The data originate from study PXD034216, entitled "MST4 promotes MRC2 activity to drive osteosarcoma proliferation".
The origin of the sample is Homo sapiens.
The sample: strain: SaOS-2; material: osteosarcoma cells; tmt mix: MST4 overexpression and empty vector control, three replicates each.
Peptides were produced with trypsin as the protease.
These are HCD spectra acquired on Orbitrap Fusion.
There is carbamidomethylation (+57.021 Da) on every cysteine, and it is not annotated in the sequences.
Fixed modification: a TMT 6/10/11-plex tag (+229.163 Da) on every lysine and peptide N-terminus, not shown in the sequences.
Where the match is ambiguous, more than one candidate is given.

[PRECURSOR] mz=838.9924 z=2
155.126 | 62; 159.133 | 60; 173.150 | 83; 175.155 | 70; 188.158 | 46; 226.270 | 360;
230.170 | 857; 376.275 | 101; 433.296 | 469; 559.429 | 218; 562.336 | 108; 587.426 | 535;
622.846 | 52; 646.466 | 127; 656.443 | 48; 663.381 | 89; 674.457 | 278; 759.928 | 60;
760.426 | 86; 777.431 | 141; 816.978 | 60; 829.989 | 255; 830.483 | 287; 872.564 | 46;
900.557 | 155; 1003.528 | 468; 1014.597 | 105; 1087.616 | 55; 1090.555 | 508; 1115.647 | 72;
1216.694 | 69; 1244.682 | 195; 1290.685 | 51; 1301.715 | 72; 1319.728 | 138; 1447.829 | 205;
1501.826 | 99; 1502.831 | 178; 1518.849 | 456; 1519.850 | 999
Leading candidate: KSPENTEGK 99%
Mods: only the fixed ones
Molecular formula: C64[13C]12H128N15[15N]3O23
Calculated monoisotopic mass: 1675.9713 Da
Explained intensity: 63%
Cleavages seen: 7 of 8
Protein: High mobility group nucleosome-binding domain-containing protein 3 (HMGN3, Q15651)
Taxon: Homo sapiens
Precursor neutral mass: 1675.970 Da
Order not fixed by the main ion series: P3-E4
Fragment matches: intact tag (230.170); b1+ (587.426); y8+ (1090.555); y2+ (433.296); y7+ (1003.528); p-NH3++ (830.483); b2+ (674.457); p-H2O++ (829.989); a1+ (559.429); b7+ (1244.682); b4+ (900.557); y5+ (777.431); a2+ (646.466); y3+ (562.336); b5+ (1014.597); y1+ (376.275); y4+ (663.381); b8+ (1301.715); b6+ (1115.647); a7+ (1216.694); b7++ (622.846); b2-H2O+ (656.443); a4+ (872.564)